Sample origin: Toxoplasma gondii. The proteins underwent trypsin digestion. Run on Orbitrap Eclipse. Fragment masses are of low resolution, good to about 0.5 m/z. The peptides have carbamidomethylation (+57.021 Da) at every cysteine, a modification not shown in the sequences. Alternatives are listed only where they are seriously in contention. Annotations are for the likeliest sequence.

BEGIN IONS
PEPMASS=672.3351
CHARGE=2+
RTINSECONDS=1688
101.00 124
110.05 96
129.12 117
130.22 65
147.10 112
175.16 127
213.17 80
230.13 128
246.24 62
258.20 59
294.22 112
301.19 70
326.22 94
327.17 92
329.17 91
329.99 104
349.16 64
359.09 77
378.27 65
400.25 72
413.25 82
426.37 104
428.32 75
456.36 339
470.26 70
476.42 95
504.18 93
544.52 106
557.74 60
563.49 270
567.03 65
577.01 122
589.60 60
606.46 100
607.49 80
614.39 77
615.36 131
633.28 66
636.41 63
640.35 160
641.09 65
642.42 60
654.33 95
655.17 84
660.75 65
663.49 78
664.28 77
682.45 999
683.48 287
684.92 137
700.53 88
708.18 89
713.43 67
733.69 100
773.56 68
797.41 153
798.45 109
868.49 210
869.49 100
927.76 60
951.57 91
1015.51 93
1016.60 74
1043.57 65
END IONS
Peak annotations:
mz,ion
175.16,y1+
246.24,y2+
456.36,y4+
682.45,y6+
797.41,y7+
868.49,y8+
1015.51,y9+
329.17,b3+
563.49,y10-H2O++
301.19,a3+
663.49,precursor-H2O++
683.48,y6+ iso1
869.49,y8+ iso1
1016.60,y9+ iso1
Top candidate: LSQM[+15.9949]ADPEPLAR
How sure: 0.99
PTMs: oxidation on M4
Formula: C56H94N16O20S
Mass error: +0.4 ppm
Intensity explained: 40%
Cleavages seen: 7 of 11
From protein: Protein kinase domain-containing protein (TGME49_321650, S8F8L2)
Observed mass: 1342.656 Da
Residues whose order the peaks leave open: L1-Q3, P7-E8, P9-L10